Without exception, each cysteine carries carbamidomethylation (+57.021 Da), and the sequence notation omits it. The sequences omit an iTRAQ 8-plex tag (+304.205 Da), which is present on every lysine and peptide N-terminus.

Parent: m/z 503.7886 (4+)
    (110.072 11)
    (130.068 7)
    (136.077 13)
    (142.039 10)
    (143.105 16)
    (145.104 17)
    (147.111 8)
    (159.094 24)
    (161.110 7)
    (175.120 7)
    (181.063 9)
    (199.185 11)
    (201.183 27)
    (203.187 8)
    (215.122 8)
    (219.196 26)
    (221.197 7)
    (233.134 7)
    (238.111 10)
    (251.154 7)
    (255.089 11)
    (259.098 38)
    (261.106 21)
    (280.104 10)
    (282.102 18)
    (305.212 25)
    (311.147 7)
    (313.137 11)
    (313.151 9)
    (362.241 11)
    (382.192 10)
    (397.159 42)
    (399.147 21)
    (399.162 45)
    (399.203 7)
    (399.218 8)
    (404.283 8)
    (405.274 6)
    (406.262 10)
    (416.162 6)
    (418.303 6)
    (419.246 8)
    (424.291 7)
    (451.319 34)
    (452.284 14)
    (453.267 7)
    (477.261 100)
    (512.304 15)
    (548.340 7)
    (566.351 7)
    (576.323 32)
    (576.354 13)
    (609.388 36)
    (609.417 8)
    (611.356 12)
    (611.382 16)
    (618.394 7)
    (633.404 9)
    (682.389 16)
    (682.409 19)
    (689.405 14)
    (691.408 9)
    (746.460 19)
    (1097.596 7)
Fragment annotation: {"imm H": 110.07, "imm W": 159.09, "y1": 175.12, "tag ion": 305.21, "b1": 362.24, "y3": 399.20, "b2": 477.26, "a3": 548.34, "b3": 576.32, "y5": 611.36, "y6": 682.41, "b4": 689.41}
Rank 1: GDVLLIDNWAVLHSR (prob. 98%)
Molecular formula: C84[13C]7H146N25[15N]O25
Share of listed intensity explained: 27%
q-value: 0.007
Neutral mass: 2011.125 Da
Order not fixed by the main ion series: L5-W9, V11-L12, H13-S14

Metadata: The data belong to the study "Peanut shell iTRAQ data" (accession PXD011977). The sample was obtained from Arachis hypogaea. Digestion was done with trypsin. Acquisition was done on TripleTOF 5600.